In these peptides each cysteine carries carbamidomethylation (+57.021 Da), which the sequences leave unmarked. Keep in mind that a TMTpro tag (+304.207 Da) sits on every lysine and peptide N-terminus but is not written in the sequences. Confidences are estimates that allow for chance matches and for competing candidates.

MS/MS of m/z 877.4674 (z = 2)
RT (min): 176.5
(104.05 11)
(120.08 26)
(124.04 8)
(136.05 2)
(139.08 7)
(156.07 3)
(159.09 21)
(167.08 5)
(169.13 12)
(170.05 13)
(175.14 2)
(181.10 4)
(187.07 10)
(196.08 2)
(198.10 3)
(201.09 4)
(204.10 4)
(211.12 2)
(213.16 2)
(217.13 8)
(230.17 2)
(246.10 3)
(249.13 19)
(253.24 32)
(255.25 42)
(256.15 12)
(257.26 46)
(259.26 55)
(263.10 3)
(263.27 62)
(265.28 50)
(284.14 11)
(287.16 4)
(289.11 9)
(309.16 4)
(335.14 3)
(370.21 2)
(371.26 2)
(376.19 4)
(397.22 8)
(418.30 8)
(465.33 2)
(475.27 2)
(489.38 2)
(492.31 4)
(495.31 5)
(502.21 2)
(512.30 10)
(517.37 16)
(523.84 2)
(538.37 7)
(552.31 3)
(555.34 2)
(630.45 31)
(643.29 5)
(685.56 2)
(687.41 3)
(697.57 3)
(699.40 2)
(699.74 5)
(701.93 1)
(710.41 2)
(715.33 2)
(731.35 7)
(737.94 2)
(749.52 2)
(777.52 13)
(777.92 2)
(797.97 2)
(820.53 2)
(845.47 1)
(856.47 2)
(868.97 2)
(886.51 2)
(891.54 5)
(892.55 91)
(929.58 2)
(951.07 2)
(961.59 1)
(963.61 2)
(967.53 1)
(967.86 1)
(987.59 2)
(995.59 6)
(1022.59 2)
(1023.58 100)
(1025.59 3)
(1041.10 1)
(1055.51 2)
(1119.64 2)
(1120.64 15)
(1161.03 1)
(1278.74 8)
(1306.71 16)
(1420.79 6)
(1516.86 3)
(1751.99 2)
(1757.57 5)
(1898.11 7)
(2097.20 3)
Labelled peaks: 204.10 -> y2 +NA; 335.14 -> y3 +M; 731.35 -> y6 +PWI; 418.30 -> b1 +I; 517.37 -> b2 +V; 630.45 -> b3 +I; 777.52 -> b4 +F; 892.55 -> b5 +D; 1023.58 -> b6 +M; 1120.64 -> b7 +P; 1306.71 -> b8 +W; 749.52 -> a4; 995.59 -> a6; 376.19 -> internal-IFD; 397.22 -> internal-PWI; 104.05 -> imm. M; 120.08 -> imm. F; 159.09 -> imm. W
Peptide candidates:
1. IVIFDMPWIMNA (confident)
Chemical formula: C77[13C]7H129N15[15N]2O19S2 | Intensity explained: 39% | Bonds covered: 10 of 11 | Measured neutral mass: 1752.920 Da | Termini: one end was not made by the enzyme | Residues the ladder does not order: N11-A12

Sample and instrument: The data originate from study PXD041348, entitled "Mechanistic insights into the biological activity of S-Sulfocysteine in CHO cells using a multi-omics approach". The material is from Cricetulus griseus. Sample details: run type: fraction series; strain: CHO-K1 GS; material: cells; extract: tryptic peptides, high pH reversed-phase fraction; fraction: fraction 4. Proteolysis was carried out with trypsin. MS used: timsTOF Pro.